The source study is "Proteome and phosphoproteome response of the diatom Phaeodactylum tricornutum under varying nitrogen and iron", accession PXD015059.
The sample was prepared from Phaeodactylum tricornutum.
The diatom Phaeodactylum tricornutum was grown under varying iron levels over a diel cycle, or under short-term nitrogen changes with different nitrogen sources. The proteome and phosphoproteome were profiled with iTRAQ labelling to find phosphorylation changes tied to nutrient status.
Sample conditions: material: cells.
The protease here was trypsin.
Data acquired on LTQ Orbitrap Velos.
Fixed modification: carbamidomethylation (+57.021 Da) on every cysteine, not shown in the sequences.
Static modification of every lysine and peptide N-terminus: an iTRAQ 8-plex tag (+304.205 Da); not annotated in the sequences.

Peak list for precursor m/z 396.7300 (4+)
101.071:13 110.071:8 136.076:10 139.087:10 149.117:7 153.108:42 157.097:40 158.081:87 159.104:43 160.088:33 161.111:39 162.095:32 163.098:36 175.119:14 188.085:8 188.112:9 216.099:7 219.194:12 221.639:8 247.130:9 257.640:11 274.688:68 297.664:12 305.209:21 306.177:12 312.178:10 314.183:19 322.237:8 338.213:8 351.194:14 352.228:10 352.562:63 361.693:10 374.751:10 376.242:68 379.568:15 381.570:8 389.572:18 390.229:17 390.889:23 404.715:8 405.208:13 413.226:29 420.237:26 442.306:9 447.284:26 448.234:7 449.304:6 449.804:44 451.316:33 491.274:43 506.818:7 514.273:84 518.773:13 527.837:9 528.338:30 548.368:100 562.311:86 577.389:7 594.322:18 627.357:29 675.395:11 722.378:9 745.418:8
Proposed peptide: AAM(+15.99)QSQVPK (99%)
Molecular formula: C54[13C]14H118N18[15N]2O20S
Calculated monoisotopic mass: 1582.8962 Da
Intensity explained: 19%
Cleavages seen: 5 of 8
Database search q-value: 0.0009
Protein: ATP synthase subunit O, mitochondrial (PTTT1_LOCUS46706, A0A8J9SHL9)
Taxon: Phaeodactylum tricornutum
Annotation: 451.32 is y1, 548.37 is y2, 274.69 is y2²⁺, 447.28 is b2, 594.32 is b3, 722.38 is b4, 101.07 is Q immonium, 305.21 is intact tag